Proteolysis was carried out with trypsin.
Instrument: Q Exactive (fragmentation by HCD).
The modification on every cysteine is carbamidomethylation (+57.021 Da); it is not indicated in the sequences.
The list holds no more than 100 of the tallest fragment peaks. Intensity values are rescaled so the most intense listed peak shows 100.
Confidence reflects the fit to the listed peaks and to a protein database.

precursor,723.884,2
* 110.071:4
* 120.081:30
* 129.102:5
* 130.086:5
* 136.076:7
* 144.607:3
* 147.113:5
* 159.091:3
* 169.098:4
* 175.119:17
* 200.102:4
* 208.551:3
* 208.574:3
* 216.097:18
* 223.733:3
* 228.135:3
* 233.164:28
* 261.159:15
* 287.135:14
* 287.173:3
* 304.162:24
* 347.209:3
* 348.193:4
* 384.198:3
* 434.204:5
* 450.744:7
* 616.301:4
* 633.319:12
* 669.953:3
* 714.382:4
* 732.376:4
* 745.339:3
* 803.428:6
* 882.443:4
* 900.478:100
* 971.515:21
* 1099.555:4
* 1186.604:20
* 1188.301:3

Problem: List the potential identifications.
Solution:
1) LFSQAPAVTLDER (confidence 99%)

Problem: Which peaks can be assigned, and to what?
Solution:
| m/z | ion |
|---|---|
| 120.081 | imm(F) |
| 169.098 | int AP |
| 175.119 | y1+ |
| 200.102 | int QA |
| 216.097 | int SQ |
| 233.164 | a2+ |
| 261.159 | b2+ |
| 287.135 | y2-NH3+ |
| 304.162 | y2+ |
| 348.193 | b3+ |
| 434.204 | int FSQA |
| 450.744 | y8++ |
| 616.301 | y5-NH3+ |
| 633.319 | y5+ |
| 714.382 | y6-H2O+ |
| 803.428 | y7+ |
| 900.478 | y8+ |
| 971.515 | y9+ |
| 1186.604 | y11+ |

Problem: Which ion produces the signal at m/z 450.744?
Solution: m/z 450.744: y8++, the last 8 residues (PAVTLDER), charge 2+.

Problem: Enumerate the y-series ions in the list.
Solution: y1, y2, y5, y7, y8, y9 and y11.